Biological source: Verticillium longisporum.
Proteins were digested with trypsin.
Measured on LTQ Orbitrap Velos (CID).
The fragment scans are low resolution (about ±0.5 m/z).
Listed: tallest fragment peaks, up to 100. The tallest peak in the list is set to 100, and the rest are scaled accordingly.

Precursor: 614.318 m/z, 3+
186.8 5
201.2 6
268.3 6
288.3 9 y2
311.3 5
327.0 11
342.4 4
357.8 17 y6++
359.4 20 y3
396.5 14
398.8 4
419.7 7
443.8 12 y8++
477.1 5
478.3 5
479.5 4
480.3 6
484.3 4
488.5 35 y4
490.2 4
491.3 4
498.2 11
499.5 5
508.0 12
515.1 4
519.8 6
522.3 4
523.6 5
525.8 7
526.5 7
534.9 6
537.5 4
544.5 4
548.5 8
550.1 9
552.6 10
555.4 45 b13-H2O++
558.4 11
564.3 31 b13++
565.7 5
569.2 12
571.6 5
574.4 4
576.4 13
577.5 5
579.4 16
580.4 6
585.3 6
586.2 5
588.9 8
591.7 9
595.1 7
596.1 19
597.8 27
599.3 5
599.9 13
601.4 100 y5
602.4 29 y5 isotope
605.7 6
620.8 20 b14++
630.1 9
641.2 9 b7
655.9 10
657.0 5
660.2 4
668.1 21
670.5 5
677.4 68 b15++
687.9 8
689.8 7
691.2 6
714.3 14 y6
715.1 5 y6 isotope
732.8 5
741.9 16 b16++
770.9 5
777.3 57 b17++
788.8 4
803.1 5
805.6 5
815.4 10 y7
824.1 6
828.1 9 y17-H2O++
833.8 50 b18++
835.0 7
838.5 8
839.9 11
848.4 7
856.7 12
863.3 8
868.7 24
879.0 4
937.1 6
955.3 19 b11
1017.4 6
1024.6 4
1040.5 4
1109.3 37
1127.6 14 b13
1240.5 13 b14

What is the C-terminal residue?
R, that is, arginine.

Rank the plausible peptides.
APGADDNASGVATILEALR (near certain)

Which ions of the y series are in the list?
y2, y3, y4, y5, y6, y7 and y8.

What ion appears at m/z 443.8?
Peak m/z 443.8 -> y8++: the last 8 residues (ATILEALR), charge 2+.